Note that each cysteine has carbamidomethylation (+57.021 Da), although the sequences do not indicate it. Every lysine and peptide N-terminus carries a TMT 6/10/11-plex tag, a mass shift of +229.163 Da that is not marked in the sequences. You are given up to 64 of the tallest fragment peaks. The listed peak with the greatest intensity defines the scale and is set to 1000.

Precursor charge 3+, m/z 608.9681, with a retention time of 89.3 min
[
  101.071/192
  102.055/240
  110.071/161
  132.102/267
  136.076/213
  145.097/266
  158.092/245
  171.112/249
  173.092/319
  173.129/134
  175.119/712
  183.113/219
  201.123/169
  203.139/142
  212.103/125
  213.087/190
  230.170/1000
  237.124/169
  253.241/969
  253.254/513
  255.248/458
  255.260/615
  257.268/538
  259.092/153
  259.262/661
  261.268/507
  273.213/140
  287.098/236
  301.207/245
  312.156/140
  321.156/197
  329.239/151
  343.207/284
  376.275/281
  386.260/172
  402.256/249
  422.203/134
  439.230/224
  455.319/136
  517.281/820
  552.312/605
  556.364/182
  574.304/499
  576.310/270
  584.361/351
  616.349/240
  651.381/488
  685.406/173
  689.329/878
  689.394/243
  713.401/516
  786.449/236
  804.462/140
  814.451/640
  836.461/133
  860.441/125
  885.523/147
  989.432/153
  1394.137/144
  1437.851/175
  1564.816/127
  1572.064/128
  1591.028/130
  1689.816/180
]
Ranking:
#1 ATDGDQGDNAVITYR (confidence 99%)
Modified residues: only the fixed ones; Calculated monoisotopic mass: 1823.8853 Da; Protein: Cadherin EGF LAG seven-pass G-type receptor 1 (MGAL_10B058960, A0A8B6F1B6); Protein positions: 401-415; Order taken from the database: Q6-D8, N9-A10, T13-Y14
Peaks accounted for:
immonium Q	101.07
immonium Y	136.08
y1-NH3	158.09
y1	175.12
whole tag	230.17
a1	273.21
internal GDN	287.10
b1	301.21
y2-NH3	321.16
b2	402.26
y3-NH3	422.20
y3	439.23
b3	517.28
y4	552.31
b4	574.30
y5	651.38
b5	689.33
y7	836.46
b8	989.43

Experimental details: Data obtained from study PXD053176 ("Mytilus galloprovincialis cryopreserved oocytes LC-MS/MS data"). organism=Mytilus galloprovincialis. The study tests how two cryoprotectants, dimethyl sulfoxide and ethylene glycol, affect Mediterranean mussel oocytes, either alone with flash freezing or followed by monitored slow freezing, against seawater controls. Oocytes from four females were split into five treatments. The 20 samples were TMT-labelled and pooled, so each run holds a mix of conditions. Sample details: material: oocytes; multiplexed conditions: seawater control, DMSO 1.5 M, ethylene glycol 1.5 M, each cryoprotectant with flash freezing or monitored slow freezing; fraction: 1. Digestion enzyme: trypsin. Mass spectrometer: LTQ Orbitrap Elite.